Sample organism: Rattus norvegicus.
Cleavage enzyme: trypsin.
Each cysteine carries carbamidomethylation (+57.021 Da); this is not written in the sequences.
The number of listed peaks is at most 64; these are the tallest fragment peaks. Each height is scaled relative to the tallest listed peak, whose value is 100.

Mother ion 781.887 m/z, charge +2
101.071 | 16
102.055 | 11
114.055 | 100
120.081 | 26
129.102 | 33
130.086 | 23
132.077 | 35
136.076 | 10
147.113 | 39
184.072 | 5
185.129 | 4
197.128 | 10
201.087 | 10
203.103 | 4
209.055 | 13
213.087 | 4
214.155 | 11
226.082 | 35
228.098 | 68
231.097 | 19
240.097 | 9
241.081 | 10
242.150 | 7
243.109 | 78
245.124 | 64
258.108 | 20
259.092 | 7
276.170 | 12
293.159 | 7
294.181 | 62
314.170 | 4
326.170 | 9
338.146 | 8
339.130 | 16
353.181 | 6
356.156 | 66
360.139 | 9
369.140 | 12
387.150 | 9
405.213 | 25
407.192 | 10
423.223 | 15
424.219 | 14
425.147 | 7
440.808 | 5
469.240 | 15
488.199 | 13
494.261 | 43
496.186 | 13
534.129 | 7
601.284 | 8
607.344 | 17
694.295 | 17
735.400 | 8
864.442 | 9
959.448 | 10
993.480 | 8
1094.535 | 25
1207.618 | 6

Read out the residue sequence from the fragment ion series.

Precursor record: m/z 781.887 | charge 2+ | neutral mass 1561.759 Da.

y ions: C-terminus first, starting mass water plus a proton (19.018):
y1 147.113: +128.095 = K
y2 294.181: +147.068 = F
y3 423.223: +129.042 = E
y4 494.261: +71.038 = A
y5 607.344: +113.083 = L/I
y6 735.400: +128.056 = Q
y7 864.442: +129.042 = E
y8 993.480: +129.038 = E
y9 1094.535: +101.055 = T
y10 1207.618: +113.083 = L/I
Remainder from the last y ion to MH+: 355.15 = an unread stretch

b series | from N-terminus | start H+ (1.007):
b1 114.055: +113.048 = A with the terminal +42.01
b2 228.098: +114.043 = N
b3 356.156: +128.058 = Q
b4 469.240: +113.084 = L/I

Match = [+42.0106]-ANQLTEEQIAEFK, mass (calc.) = 1561.762 Da. The ladders do not distinguish L from I.

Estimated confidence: very strong, 99%
Labelled peaks:
| m/z | ion |
|---|---|
| 114.055 | b1 |
| 243.109 | internal-NQ |
| 228.098 | b2 |
| 356.156 | b3 |
| 294.181 | y2 |
| 494.261 | y4 |
| 147.113 | y1 |
| 129.102 | y1-H2O |
| 120.081 | immonium F |
| 1094.535 | y9 |
| 405.213 | y3-H2O |
| 130.086 | y1-NH3 |
| 258.108 | internal-EQ |
| 231.097 | internal-TE |
| 607.344 | y5 |
| 101.071 | immonium Q |
| 339.130 | b3-NH3 |
| 469.240 | b4 |
| 423.223 | y3 |
| 488.199 | internal-TEEQ |
| 369.140 | internal-EEQ-H2O |
| 276.170 | y2-H2O |
| 214.155 | internal-QL-CO |
| 102.055 | immonium E |
| 241.081 | internal-EE-H2O |
| 201.087 | internal-AE |
| 240.097 | internal-EQ-H2O |
| 864.442 | y7 |
| 387.150 | internal-EEQ |
| 360.139 | internal-TEE |
| 338.146 | b3-H2O |
| 993.480 | y8 |
| 735.400 | y6 |
| 242.150 | internal-QL |
| 259.092 | internal-EE |
| 1207.618 | y10 |
| 185.129 | internal-IA |
| 213.087 | internal-TE-H2O |
| 203.103 | internal-TE-CO |
| 314.170 | internal-IAE |